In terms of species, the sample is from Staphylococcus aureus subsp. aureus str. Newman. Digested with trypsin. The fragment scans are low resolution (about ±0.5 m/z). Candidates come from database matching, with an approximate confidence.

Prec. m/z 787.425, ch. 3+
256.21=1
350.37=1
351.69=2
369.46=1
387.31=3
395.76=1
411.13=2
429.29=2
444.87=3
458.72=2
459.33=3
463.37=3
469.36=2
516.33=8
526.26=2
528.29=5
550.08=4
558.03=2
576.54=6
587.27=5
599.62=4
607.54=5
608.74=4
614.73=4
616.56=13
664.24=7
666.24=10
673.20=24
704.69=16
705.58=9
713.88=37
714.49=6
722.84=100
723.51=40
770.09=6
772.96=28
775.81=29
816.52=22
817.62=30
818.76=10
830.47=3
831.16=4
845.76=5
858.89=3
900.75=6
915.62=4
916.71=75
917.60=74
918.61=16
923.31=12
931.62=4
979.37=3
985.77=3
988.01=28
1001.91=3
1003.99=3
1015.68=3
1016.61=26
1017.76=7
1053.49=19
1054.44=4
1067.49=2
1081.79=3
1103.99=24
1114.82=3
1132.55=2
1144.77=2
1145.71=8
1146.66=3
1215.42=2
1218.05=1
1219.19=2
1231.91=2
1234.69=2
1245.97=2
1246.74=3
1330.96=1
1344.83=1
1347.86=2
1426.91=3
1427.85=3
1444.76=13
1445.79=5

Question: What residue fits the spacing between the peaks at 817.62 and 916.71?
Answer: Gap 99.09: valine (V), residue mass 99.07.

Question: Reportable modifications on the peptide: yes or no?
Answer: Yes, modified as follows: a heavy SILAC label on K22.

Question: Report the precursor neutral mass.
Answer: Using (m/z − 1.00728) × 3, the mass is 2359.253 Da.

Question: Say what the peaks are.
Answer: 387.31 = y3 | 516.33 = y4 | 587.27 = y5 | 816.52 = y7 | 1016.61 = y9 | 1145.71 = y10 | 1246.74 = y11 | 1444.76 = y13 | 350.37 = b3 | 463.37 = b4 | 576.54 = b5 | 704.69 = b7 | 817.62 = b8 | 916.71 = b9 | 1114.82 = b11 | 558.03 = b11^2 | 1344.83 = b13 | 673.20 = b13^2 | 923.31 = b18^2 | 988.01 = b19^2 | 1053.49 = b20^2 | 1103.99 = b21^2 | 985.77 = a10 | 713.88 = b14-H2O^2 or y13-H2O^2 | 722.84 = b14^2 or y13^2 | 705.58 = b7 13C | 818.76 = b8 13C | 1017.76 = y9 13C | 1146.66 = y10 13C | 1445.79 = y13 13C

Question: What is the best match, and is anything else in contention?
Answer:
1) VIHLIGAIVPTTEVTDNAEMTK[+8.0142]: 0.99